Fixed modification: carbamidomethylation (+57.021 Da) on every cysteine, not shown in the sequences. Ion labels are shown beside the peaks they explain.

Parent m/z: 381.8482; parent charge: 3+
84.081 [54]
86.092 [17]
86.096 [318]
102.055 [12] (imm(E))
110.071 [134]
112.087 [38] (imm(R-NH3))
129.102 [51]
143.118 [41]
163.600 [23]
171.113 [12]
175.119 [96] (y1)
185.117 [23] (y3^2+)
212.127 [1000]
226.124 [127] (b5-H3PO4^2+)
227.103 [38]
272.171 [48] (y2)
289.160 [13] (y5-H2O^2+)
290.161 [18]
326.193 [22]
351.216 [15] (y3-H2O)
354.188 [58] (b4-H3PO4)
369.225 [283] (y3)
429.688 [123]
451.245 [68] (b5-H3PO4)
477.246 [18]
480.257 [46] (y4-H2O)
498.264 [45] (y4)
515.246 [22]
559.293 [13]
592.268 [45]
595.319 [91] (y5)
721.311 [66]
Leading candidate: RGAS[Phospho]PPEPPR (confidence 99%)
Modified residues: phosphorylation on S4; Intensity explained: 32%; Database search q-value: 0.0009; Protein's organism: Caenorhabditis elegans; Residues whose order the peaks leave open: R1-P5

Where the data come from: Sample: Caenorhabditis elegans. Sample details: material: whole animals, neuronal proteins labelled by TurboID; genotype: pan-neuronal pkc-1(A160E) gain of function; pan-neuronal TurboID; time: young adult; extract: streptavidin-enriched proteins, phosphopeptides. Proteolysis was carried out with trypsin. Spectra from Q Exactive HF, fragmentation method HCD.